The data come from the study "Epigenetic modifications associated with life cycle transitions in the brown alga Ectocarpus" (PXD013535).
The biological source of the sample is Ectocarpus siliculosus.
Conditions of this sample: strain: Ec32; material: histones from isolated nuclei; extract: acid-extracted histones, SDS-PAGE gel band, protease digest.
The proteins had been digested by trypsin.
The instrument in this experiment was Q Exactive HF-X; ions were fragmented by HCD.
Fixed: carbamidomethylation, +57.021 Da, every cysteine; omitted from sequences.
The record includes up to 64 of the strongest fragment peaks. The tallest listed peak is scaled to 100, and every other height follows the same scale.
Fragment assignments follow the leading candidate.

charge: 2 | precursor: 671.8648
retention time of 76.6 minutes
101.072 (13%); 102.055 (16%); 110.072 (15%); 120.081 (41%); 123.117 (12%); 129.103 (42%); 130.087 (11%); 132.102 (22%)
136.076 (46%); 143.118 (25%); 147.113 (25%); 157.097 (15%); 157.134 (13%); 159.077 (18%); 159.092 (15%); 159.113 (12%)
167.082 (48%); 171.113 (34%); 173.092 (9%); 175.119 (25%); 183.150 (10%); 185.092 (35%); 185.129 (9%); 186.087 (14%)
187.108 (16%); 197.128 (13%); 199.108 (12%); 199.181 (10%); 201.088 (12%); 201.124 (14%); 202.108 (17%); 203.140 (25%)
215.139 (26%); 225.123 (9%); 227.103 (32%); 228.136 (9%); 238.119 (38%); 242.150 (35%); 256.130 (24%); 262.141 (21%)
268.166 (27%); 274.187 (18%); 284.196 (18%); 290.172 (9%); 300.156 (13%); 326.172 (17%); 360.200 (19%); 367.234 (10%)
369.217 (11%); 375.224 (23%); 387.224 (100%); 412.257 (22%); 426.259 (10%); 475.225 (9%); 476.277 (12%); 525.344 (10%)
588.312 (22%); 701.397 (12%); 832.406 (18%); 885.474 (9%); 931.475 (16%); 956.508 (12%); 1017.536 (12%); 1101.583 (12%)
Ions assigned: y1 +L 132.102 | y2 +A 203.140 | y3 +S 290.172 | y4 +P 387.224 | y10 931.475 | b2 +AV 171.113 | b3 +L 284.196 | b4 +Q 412.257 | b5 +I 525.344 | b9 885.474 | b10 +A 956.508 | y2-H2O 185.129 | y4-H2O 369.217 | a2 143.118 | internal-APS-H2O 238.119 | internal-APS 256.130 | immonium Q 101.072
Candidates, best first:
#1 AVLQITSDGAPSAL	very high
Chemical formula: C58H99N15O21; Theoretical neutral mass: 1341.7140 Da; Bond coverage: 9 of 13; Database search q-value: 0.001; Termini: one end was not made by the enzyme; Stretches of unproven order: A1-V2, T6-G9